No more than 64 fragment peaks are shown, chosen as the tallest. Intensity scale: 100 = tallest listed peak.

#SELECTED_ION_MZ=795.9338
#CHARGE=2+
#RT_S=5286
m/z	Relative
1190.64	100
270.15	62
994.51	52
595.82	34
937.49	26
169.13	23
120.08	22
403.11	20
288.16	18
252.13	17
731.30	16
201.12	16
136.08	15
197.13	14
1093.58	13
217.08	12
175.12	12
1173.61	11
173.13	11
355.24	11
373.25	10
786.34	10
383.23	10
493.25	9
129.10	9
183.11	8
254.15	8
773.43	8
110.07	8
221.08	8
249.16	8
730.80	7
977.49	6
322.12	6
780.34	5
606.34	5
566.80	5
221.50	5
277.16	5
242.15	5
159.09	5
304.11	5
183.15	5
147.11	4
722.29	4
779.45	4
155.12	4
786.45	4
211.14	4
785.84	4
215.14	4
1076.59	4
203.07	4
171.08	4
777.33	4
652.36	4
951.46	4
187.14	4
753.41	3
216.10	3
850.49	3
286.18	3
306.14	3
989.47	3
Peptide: LSSLPVGPSFLGFRN, probability 99%
PTMs: none
Calculated monoisotopic mass: 1589.8566 Da
Cleavages seen: 9 of 14
Protein match: Constitutive coactivator of PPAR-gamma-like protein 2 (FAM120C, Q9NX05)
Measured neutral mass: 1589.853 Da
Stretches of unproven order: L1-S2, P8-S9, G12-N15
Fragment ions:
| m/z | ion |
|---|---|
| 493.25 | y4 |
| 606.34 | y5 |
| 753.41 | y6 |
| 937.49 | y8 |
| 994.51 | y9 |
| 1093.58 | y10 |
| 1190.64 | y11 |
| 595.82 | y11++ |
| 652.36 | y12++ |
| 201.12 | b2 |
| 288.16 | b3 |
| 977.49 | y9-NH3 |
| 1173.61 | y11-NH3 |
| 183.11 | b2-H2O |
| 270.15 | b3-H2O |
| 383.23 | b4-H2O |
| 173.13 | a2 |
| 169.13 | int PV-CO |
| 183.15 | int LP-CO |
| 197.13 | int PV |
| 211.14 | int LP |
| 254.15 | int PVG |
| 120.08 | F immonium |

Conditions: Sample origin: Homo sapiens. Sample conditions: material: bladder tissue; method: LC-MS/MS, Q Exactive HF. The data were collected using HCD fragmentation.